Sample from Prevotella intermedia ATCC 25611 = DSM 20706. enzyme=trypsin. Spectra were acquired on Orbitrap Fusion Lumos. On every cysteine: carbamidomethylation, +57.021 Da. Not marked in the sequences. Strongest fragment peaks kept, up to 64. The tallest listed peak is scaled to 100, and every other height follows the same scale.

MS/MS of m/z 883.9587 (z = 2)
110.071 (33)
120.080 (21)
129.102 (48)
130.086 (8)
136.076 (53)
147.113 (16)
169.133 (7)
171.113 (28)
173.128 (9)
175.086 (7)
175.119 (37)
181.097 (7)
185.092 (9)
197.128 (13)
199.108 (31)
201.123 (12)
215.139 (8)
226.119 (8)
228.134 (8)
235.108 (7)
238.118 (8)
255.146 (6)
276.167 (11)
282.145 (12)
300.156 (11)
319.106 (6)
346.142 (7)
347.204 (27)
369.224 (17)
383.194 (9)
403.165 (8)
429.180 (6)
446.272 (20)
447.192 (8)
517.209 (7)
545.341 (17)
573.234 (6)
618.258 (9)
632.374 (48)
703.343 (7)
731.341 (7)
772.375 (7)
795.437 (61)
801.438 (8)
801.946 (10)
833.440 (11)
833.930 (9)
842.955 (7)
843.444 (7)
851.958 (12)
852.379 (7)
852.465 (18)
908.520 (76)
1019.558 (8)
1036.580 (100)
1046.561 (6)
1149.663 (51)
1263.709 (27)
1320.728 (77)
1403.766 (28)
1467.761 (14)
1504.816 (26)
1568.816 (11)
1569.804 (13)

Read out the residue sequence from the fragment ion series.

The precursor at m/z 883.9587 with charge 2+ has a neutral mass of 1765.903 Da.

y series, reading in from the C-terminus, initial value water plus a proton (19.018):
y1 175.119: +156.101 = R
y2 276.167: +101.048 = T
y3 347.204: +71.037 = A
y4 446.272: +99.068 = V
y5 545.341: +99.069 = V
y6 632.374: +87.033 = S
y7 795.437: +163.063 = Y
y8 908.520: +113.083 = L/I
y9 1036.580: +128.060 = Q
y10 1149.663: +113.083 = L/I
y11 1263.709: +114.046 = N
y12 1320.728: +57.019 = G
y13 1467.761: +147.033 = M(+15.99)
y14 1568.816: +101.055 = T
Spacing between the final y ion and MH+: 198.09 = tentatively P + T, order unknown

Start at 1.007 (a proton) and follow the b series from the N-terminus:
b2 199.108: +198.101 = tentatively P + T, order unknown
b3 300.156: +101.048 = T
b4 447.192: +147.036 = M(+15.99)
b6 618.258: +171.066 = tentatively G + N, order unknown
b7 731.341: +113.083 = L/I

These steps get as far as <198.101>TM[Oxidation]GNLQLYSVVATR, leaving the gaps open. I and L are not distinguished.

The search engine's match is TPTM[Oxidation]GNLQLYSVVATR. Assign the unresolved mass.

198.101 = TP (calculated 198.100)
Calculated mass 1765.903 Da; observed 1765.903 Da.

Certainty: high
Fragment annotation:
- immonium Y, 136.08
- a2, 171.11
- y1, 175.12
- b2-H2O, 181.10
- b2, 199.11
- internal NL, 228.13
- y2, 276.17
- b3-H2O, 282.15
- b3, 300.16
- internal M[Oxidation]GN, 319.11
- internal PTM[Oxidation], 346.14
- y3, 347.20
- b4-CH4SO, 383.19
- internal PTM[Oxidation]G, 403.17
- b4-H2O, 429.18
- y4, 446.27
- b4, 447.19
- internal PTM[Oxidation]GN, 517.21
- y5, 545.34
- b6, 618.26
- y6, 632.37
- a7, 703.34
- b7, 731.34
- y7, 795.44
- y15-CH4SO(2+), 801.44
- y15-CH4SO(2+) 13C, 801.95
- y15(2+), 833.44
- prec-CH4SO(2+), 851.96
- prec-CH4SO(2+) 13C, 852.47
- y8, 908.52
- y9-NH3, 1019.56
- y9, 1036.58
- y10, 1149.66
- y11, 1263.71
- y12, 1320.73
- y13-CH4SO, 1403.77
- y13, 1467.76
- y14-CH4SO, 1504.82
- y14, 1568.82